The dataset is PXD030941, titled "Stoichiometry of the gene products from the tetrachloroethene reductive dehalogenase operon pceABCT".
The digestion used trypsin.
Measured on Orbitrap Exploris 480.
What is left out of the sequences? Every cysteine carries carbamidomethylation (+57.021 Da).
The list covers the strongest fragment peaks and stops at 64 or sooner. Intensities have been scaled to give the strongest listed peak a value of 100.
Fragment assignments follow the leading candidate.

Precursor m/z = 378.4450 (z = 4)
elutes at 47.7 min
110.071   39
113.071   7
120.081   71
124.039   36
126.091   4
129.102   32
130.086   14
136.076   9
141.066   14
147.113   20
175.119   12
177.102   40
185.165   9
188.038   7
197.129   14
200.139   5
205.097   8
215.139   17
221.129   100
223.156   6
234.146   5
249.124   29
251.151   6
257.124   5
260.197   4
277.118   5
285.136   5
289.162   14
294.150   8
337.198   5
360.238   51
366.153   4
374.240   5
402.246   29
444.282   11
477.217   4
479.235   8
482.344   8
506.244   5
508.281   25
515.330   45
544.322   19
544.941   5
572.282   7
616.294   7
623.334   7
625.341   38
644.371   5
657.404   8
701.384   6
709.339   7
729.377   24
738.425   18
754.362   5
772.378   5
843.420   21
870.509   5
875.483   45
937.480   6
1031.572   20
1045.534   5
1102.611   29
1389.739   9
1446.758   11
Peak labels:
y1 147.11
y2 260.20
y3 374.24
y6 625.34
y7 738.43
y8 875.48
y10 1031.57
y11 1102.61
y1-H2O 129.10
y1-NH3 130.09
y14-CH4SO 1389.74
b2-CH4SO 141.07
b7-CH4SO 572.28
b8-CH4SO 709.34
internal-GGHN 366.15
imm(H) 110.07
imm(F) 120.08
Interpretation: GM[+15.9949]GFAGVHIGGHNIK (confidence 99%)
Mods: oxidation on M2; Monoisotopic mass: 1509.7511 Da; Precursor error: -0.1 ppm; Share of listed intensity explained: 36%; Backbone bonds with an ion: 8 of 14; Precursor neutral mass: 1509.751 Da; Residues whose order the peaks leave open: G1-F4, G6-V7, G10-H12